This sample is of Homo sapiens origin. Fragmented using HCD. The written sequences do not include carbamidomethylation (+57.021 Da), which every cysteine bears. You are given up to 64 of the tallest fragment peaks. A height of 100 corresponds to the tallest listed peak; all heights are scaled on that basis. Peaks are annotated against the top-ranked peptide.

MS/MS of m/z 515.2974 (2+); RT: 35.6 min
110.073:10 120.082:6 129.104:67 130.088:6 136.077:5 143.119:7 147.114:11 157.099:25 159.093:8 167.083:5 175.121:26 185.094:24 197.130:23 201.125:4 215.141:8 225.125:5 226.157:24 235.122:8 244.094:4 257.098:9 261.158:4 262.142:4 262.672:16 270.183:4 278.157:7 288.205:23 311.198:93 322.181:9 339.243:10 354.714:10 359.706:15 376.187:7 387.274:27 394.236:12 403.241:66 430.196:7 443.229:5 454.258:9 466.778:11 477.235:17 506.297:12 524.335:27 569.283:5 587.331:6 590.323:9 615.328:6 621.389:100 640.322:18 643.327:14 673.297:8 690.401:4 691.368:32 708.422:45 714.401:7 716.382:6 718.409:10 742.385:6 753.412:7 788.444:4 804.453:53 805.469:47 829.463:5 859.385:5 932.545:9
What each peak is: 175.121 (y1 +R) | 288.205 (y2 +L) | 387.274 (y3 +V) | 524.335 (y4 +H) | 262.672 (y4²⁺) | 621.389 (y5 +P) | 311.198 (y5²⁺) | 708.422 (y6 +S) | 354.714 (y6²⁺) | 805.469 (y7 +P) | 403.241 (y7²⁺) | 225.125 (b2 +(pyro)-QL) | 322.181 (b3 +P) | 643.327 (b6 +SPH) | 788.444 (y7-NH3) | 394.236 (y7-H2O²⁺) | 197.130 (a2) | 615.328 (a6) | 506.297 (parent-H2O²⁺) | 157.099 (PS-CO internal) | 167.083 (PS-H2O internal) | 185.094 (PS internal) | 235.122 (PH internal) | 110.073 (imm H)
Ranked matches:
  (pyro)-QLPSPHVLR - 0.99
Formula: C47H76N14O12
Calculated mass: 1028.5767 Da
Precursor mass error: +3.4 ppm
Share of listed intensity explained: 59%
Bonds covered: 7 of 8
Protein match: Tubulin monoglycylase TTLL3 (TTLL3, Q9Y4R7)